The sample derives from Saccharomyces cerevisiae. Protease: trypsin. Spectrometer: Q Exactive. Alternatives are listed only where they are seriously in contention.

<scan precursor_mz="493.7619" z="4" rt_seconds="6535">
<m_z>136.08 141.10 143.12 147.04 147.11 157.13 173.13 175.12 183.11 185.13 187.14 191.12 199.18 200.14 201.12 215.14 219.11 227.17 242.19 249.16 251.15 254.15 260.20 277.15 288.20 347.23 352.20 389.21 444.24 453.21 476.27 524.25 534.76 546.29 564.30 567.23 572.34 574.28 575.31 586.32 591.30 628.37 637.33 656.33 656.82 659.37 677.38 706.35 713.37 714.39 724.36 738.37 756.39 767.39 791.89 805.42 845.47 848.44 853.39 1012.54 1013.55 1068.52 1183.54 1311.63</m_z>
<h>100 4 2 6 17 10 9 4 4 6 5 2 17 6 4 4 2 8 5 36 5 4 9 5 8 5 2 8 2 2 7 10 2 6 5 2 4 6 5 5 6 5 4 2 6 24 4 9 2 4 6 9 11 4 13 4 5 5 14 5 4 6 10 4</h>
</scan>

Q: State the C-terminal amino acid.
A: Lysine, symbol K.

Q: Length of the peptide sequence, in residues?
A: It contains 17 residues.

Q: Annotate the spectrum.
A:
147.11 → y1
260.20 → y2
347.23 → y3
476.27 → y4
591.30 → y5
738.37 → y6
853.39 → y7
1068.52 → y9
534.76 → y9++
1183.54 → y10
656.33 → y11++
756.39 → y13++
791.89 → y14++
848.44 → y15++
277.15 → b2
242.19 → y2-H2O
444.24 → b8-NH3++
249.16 → a2
157.13 → internal LA-CO
173.13 → internal SL-CO
183.11 → internal SL-H2O
185.13 → internal LA
199.18 → internal LL-CO
201.12 → internal SL
227.17 → internal LL
136.08 → immonium Y

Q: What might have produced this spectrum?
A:
* YLLASLKDSKDFDESLK (confidence 0.99)

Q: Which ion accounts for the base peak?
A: m/z 136.08 corresponds to immonium Y, i.e. the immonium ion of tyrosine.

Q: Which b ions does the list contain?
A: b2.

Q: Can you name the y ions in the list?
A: y1, y2, y3, y4, y5, y6, y7, y9, y10, y11, y13, y14 and y15.

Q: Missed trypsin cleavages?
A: 2; cleavage was missed after K7 and K10.